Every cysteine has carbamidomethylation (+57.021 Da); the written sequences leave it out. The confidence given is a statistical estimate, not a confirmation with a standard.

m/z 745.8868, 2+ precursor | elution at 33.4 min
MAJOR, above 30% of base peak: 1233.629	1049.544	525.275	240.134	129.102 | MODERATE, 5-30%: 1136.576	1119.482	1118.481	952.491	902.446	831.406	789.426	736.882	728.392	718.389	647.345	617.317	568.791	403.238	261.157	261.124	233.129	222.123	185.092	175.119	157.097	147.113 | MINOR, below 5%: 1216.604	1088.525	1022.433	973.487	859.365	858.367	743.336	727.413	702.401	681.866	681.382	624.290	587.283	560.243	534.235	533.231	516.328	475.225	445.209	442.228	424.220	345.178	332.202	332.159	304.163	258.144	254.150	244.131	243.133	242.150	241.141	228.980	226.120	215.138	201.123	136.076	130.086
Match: EKPSPYAAMLAANK (0.99)
Modified residues: none; Molecular formula: C66H107N17O20S; Error: -0.6 ppm; Matched intensity: 74%; Neutral mass: 1489.759 Da
Fragment ions: y1 +K (147.113); y2 +N (261.157); y6 (647.345); y7 +A (718.389); y8 +A (789.426); y9 +Y (952.491); y10 +P (1049.544); y10^2 (525.275); y11 +S (1136.576); y11^2 (568.791); y12 +P (1233.629); y12^2 (617.317); b2 +EK (258.144); b4 +PS (442.228); y1-18 (129.102); y1-17 (130.086); y2-17 (244.131); y12-17 (1216.604); b2-18 (240.134); b4-18 (424.220); parent-18^2 (736.882); int(PS-28) (157.097); int(PS) (185.092); int(PY-28) (233.129); int(PY) (261.124); int(PYA) (332.159); int(PSPY) (445.209); int(PYAAM) (534.235); int(PSPYAA) (587.283); Y immonium (136.076)

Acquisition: The sample: organism: Metallosphaera javensis; material: whole cells; treatment: none (host monoculture). Digestion of the proteins employed trypsin. Spectra were recorded on Orbitrap Exploris 480 using HCD fragmentation.